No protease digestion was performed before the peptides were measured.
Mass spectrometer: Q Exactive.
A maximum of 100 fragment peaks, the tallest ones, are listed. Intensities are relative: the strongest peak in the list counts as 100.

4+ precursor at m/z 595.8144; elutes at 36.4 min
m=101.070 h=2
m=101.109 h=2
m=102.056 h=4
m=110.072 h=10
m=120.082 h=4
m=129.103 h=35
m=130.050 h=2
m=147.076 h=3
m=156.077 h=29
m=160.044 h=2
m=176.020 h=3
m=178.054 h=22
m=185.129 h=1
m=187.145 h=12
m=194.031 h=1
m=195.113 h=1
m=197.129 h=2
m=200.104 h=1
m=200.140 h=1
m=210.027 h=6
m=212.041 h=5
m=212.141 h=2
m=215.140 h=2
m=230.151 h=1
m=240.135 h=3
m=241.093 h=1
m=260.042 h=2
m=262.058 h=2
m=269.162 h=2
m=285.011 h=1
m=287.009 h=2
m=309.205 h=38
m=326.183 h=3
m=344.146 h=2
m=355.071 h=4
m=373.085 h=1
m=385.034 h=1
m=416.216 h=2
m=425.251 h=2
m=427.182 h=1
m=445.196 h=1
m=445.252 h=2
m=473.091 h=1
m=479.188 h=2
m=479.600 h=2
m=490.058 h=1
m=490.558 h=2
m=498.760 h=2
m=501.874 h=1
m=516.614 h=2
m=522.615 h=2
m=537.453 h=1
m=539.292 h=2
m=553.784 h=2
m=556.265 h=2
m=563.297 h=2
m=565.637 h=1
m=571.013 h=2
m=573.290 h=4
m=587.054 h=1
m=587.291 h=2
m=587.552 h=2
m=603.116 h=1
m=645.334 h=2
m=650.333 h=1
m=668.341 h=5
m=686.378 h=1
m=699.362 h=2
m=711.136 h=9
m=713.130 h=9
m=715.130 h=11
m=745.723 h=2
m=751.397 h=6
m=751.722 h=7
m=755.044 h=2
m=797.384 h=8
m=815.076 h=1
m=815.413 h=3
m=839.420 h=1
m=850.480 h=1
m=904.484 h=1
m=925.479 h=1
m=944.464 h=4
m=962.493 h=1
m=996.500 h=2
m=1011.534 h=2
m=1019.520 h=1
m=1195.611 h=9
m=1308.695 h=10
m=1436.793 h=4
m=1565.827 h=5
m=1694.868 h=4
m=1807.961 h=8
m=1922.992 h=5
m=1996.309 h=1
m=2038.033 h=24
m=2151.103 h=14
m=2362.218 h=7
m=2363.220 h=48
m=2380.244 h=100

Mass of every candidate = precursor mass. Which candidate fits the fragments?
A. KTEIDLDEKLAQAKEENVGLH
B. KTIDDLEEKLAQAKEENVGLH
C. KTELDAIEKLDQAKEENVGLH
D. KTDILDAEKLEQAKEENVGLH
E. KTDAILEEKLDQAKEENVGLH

KTIDDLEEKLAQAKEENVGLH, choice B. Count of matched b and y ions: 22 for A, 30 for B, 14 for C, 17 for D and 14 for E.

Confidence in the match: near certain, 99%
Assigned peaks:
y1 156.077
y2 269.162
y3 326.183
y4 425.251
y5 539.292
y6 668.341
y7 797.384
y8 925.479
y9 996.500
y9²⁺ 498.760
y11 1195.611
y12 1308.695
y13 1436.793
y13³⁺ 479.600
y14 1565.827
y14³⁺ 522.615
y15 1694.868
y15³⁺ 565.637
y16 1807.961
y16²⁺ 904.484
y17 1922.992
y18 2038.033
y18²⁺ 1019.520
y19 2151.103
y20³⁺ 751.397
b2 230.151
b5 573.290
b6 686.378
b7 815.413
b8 944.464
y6-H2O 650.333
y10-H2O²⁺ 553.784
y15-NH3²⁺ 839.420
b2-H2O 212.141
b5-NH3 556.265
a1 101.109
precursor 2380.244
internal-IDD 344.146
internal-TIDD 445.196
imm. Q 101.070
imm. E 102.056
imm. H 110.072